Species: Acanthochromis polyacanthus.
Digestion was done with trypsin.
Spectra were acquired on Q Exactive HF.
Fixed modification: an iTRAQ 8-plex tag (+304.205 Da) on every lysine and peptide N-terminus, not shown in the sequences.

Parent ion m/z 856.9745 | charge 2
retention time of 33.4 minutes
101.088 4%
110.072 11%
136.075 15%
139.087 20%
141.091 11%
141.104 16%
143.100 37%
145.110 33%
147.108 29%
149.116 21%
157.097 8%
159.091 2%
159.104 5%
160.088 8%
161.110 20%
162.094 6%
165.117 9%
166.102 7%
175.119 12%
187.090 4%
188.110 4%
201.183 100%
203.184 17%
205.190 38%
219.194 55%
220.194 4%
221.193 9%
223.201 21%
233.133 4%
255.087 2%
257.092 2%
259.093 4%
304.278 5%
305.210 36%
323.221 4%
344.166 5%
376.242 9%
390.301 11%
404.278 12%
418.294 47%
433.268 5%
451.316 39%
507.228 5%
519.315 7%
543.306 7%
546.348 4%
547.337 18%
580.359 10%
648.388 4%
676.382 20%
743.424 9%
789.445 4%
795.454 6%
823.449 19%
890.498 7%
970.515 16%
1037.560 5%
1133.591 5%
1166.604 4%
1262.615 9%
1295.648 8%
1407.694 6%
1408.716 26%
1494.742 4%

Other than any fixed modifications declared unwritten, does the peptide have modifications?
Modifications to report: none.

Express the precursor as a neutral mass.
Using (m/z − 1.00728) × 2, the mass is 1711.934 Da.

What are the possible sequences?
#1 IEEFFYEK (0.99)

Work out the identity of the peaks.
418.294 -> b_1 | 451.316 -> y_1 | 305.210 -> cleaved tag | 676.382 -> b_3 | 823.449 -> b_4 | 547.337 -> b_2 | 970.515 -> b_5 | 136.075 -> imm(Y) | 390.301 -> a_1 | 580.359 -> y_2 | 743.424 -> y_3 | 1262.615 -> b_7 | 1295.648 -> y_7 | 890.498 -> y_4 | 795.454 -> a_4 | 1037.560 -> y_5 | 1133.591 -> b_6 | 1166.604 -> y_6 | 648.388 -> a_3

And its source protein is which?
Endophilin-B1 (SH3GLB2, A0A3Q1EX46), residues 76 to 83.

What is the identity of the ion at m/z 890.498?
m/z 890.498 is y_4: the last 4 residues (FYEK), charge 1+.

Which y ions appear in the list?
y1, y2, y3, y4, y5, y6 and y7.